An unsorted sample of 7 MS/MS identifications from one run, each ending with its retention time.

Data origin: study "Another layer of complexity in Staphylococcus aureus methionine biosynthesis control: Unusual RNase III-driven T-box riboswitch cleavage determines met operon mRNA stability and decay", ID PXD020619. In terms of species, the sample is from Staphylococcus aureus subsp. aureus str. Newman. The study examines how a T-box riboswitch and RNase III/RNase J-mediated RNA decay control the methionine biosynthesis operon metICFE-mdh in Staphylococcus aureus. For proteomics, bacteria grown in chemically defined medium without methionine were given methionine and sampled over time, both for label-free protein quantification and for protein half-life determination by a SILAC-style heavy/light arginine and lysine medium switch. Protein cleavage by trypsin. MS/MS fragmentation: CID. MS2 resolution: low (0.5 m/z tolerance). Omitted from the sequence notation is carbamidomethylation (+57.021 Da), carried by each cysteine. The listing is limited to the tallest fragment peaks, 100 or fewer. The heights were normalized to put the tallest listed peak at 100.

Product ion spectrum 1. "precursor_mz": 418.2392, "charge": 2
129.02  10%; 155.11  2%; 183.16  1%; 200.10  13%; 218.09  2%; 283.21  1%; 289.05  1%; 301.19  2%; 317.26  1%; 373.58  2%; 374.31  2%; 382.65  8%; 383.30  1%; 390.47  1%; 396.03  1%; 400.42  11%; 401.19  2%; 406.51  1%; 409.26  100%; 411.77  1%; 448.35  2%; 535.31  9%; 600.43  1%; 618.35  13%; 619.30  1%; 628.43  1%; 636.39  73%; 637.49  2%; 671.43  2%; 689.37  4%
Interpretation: AKTSMVAK
Confidence in the match: very strong, 99%
Assignments: 409.26 [precursor-18^2]; 636.39 [y6]; 618.35 [b6]; 200.10 [b2]; 129.02 [y1-18]; 535.31 [y5]; 382.65 [y7^2]; 689.37 [b7]; 671.43 [b7-18]; 218.09 [y2]; 637.49 [y6 isotope]; 317.26 [y3]
RT: 13.6 min

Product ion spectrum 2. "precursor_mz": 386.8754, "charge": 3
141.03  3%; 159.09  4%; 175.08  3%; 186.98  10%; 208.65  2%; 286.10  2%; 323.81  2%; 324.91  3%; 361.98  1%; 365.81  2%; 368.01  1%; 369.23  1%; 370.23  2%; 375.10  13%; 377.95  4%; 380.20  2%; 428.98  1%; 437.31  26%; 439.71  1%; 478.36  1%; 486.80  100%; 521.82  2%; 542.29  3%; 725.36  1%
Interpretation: GEVNIDDLKR
Confidence in the match: very strong, 99%
Assignments: 486.80 [y8^2]; 437.31 [y7^2]; 186.98 [b2]; 159.09 [a2]; 542.29 [y9-18^2]; 324.91 [y8^3]; 175.08 [y1]; 208.65 [y3^2]; 323.81 [y5^2]; 380.20 [y6^2]
RT: 53.9 min

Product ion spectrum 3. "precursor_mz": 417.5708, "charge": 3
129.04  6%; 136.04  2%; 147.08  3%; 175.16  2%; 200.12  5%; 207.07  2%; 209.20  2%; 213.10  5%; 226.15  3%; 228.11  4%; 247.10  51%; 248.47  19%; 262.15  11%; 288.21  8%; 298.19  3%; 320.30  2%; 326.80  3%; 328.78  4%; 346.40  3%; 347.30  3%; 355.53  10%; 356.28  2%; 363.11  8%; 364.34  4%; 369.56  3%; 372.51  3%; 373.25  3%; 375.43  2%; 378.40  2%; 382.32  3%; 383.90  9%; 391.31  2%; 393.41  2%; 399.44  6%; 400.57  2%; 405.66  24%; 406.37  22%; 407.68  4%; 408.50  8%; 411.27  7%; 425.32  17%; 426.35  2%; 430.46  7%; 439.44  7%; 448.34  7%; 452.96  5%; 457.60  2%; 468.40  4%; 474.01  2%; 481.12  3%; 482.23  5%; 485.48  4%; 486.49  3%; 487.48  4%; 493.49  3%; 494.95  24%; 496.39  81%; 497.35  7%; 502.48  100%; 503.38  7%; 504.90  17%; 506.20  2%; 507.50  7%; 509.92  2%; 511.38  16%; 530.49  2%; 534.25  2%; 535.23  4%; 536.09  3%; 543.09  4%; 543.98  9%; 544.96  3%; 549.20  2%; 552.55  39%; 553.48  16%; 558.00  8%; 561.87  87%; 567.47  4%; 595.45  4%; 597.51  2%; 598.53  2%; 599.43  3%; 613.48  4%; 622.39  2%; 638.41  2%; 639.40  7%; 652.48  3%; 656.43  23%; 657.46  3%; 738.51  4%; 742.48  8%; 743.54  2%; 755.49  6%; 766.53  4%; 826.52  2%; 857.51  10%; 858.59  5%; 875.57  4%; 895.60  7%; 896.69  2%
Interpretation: KNIENGVAHIR
Confidence in the match: very strong, 99%
Assignments: 561.87 [y10^2]; 496.39 [y4]; 656.43 [b6]; 425.32 [y3]; 504.90 [y9^2]; 383.90 [y7^2]; 288.21 [y2]; 497.35 [y4 isotope]; 895.60 [y8]; 755.49 [b7]; 766.53 [y7]; 595.45 [y5]; 599.43 [b5]; 657.46 [b6 isotope]; 652.48 [y6]; 896.69 [y8 isotope]; 826.52 [b8]; 426.35 [y3 isotope]; 175.16 [y1]; 356.28 [b3]
RT: 26.2 min

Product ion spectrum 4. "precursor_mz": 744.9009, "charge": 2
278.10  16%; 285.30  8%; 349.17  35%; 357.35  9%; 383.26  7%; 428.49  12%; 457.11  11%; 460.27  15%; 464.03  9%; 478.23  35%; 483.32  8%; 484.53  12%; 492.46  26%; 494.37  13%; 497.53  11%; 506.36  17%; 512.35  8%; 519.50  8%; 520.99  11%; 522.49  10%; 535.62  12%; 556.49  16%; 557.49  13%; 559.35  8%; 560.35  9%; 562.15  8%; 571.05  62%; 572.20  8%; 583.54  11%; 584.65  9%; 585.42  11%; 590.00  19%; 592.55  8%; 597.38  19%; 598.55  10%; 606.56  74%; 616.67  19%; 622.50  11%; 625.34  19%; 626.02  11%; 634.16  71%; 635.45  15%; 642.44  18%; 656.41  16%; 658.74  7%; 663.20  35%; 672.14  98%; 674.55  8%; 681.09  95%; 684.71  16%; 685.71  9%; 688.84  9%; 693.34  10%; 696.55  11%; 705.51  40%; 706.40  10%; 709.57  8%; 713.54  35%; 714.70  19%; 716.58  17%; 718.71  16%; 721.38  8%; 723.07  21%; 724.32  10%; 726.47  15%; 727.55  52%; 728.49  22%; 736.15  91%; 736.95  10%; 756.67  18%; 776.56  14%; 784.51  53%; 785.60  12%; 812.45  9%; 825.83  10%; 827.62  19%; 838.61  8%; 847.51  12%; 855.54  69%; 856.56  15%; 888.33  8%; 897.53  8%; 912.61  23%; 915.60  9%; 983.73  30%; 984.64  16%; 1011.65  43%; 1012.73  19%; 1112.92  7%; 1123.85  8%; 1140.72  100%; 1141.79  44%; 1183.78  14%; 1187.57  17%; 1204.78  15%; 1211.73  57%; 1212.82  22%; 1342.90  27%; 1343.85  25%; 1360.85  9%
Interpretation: KRQTQAAAGVEAMK
Confidence in the match: very strong, 99%
Assignments: 1140.72 [b11]; 672.14 [b13^2 or y13-18^2]; 681.09 [y13^2]; 736.15 [precursor-18^2]; 606.56 [b12^2]; 855.54 [b8]; 571.05 [b11^2]; 1211.73 [b12]; 784.51 [b7]; 1141.79 [b11 isotope]; 1011.65 [b10]; 705.51 [y7]; 713.54 [b6]; 349.17 [y3]; 478.23 [y4]; 912.61 [b9]; 1212.82 [b12 isotope]; 714.70 [b6 isotope]; 1012.73 [b10 isotope]; 625.34 [b5-17]; 642.44 [b5]; 278.10 [y2]; 1204.78 [y12]; 856.56 [b8 isotope]; 460.27 [y4-18]; 1183.78 [a12]; 776.56 [y8]; 847.51 [y9]; 785.60 [b7 isotope]; 696.55 [b6-17]; 706.40 [y7 isotope]; 1360.85 [y13]; 560.35 [y5-17]; 559.35 [y5-18]; 285.30 [b2]; 838.61 [b8-17]
RT: 20.3 min

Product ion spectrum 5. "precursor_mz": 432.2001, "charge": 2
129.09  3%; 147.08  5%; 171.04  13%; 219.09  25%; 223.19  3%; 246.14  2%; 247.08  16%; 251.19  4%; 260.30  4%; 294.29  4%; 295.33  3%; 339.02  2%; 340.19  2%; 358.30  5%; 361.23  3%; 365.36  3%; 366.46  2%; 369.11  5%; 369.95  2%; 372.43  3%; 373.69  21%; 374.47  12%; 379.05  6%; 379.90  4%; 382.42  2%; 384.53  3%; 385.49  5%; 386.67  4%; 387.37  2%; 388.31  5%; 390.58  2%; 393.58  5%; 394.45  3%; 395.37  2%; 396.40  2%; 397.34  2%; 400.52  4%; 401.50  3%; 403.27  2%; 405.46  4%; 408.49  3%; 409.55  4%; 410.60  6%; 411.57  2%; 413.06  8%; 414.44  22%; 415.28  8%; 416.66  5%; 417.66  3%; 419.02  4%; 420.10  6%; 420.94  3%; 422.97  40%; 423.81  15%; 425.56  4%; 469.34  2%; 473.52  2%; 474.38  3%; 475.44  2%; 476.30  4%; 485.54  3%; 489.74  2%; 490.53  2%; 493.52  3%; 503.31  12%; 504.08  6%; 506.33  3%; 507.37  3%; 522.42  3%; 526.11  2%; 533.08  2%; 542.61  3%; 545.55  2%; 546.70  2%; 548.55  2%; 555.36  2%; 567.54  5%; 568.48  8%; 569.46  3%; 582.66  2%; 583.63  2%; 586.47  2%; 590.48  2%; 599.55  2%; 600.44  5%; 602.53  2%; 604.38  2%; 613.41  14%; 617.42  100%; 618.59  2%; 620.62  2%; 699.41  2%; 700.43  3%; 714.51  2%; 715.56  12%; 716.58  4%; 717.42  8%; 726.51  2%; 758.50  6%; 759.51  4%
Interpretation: DMNDQLK
Confidence in the match: very strong, 99%
Assignments: 617.42 [y5]; 422.97 [precursor-18^2]; 219.09 [a2]; 247.08 [b2]; 503.31 [y4]; 717.42 [b6]; 388.31 [y3]; 147.08 [y1]; 260.30 [y2]; 361.23 [b3]; 618.59 [y5 isotope]
RT: 36.9 min

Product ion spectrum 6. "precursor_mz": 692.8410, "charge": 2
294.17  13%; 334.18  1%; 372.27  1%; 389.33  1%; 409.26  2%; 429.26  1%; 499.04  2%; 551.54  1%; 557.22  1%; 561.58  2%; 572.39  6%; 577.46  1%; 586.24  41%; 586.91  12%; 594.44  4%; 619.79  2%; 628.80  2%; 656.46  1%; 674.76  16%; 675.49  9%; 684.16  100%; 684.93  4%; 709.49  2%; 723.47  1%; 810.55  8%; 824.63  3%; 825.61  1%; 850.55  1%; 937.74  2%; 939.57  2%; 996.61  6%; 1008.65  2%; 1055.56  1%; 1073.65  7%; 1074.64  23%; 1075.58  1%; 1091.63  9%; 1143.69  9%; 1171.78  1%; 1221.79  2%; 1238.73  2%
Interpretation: QLFGESEGKDFK
Confidence in the match: very strong, 99%
Assignments: 684.16 [precursor-18^2]; 1074.64 [b10-17]; 294.17 [y2]; 1143.69 [y10]; 1091.63 [b10]; 810.55 [y7]; 1073.65 [b10-18]; 996.61 [y9]; 572.39 [y10^2]; 594.44 [y5]; 409.26 [y3]; 1075.58 [b10-17 isotope]
RT: 58.7 min

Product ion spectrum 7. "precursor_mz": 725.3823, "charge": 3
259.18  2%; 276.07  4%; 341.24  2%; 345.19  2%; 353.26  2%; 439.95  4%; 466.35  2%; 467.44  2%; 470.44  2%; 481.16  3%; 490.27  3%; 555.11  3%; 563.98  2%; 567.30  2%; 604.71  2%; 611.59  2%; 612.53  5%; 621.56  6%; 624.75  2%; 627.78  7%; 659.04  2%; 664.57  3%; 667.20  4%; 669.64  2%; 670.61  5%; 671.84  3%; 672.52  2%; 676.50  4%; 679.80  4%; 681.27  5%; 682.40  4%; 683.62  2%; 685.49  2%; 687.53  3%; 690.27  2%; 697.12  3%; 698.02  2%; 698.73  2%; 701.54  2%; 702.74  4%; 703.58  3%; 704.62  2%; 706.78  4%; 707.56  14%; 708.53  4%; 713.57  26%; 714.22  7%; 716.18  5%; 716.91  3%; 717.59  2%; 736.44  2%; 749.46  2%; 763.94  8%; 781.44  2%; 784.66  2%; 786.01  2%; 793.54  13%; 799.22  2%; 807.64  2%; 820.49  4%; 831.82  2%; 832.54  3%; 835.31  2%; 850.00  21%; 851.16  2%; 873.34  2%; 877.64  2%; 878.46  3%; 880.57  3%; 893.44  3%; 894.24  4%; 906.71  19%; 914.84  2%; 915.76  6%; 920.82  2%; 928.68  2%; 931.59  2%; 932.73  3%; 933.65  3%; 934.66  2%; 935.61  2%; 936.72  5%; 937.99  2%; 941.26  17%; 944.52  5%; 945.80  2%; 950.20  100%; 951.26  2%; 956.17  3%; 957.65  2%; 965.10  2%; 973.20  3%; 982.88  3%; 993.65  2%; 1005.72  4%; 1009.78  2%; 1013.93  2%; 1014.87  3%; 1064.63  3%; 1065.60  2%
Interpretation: FQSLLNELNLEHHQPLNK
Confidence in the match: very strong, 99%
Assignments: 950.20 [y16^2]; 850.00 [y14^2]; 906.71 [y15^2]; 941.26 [y16-18^2]; 793.54 [y13^2]; 276.07 [b2]; 832.54 [b7]
RT: 91.1 min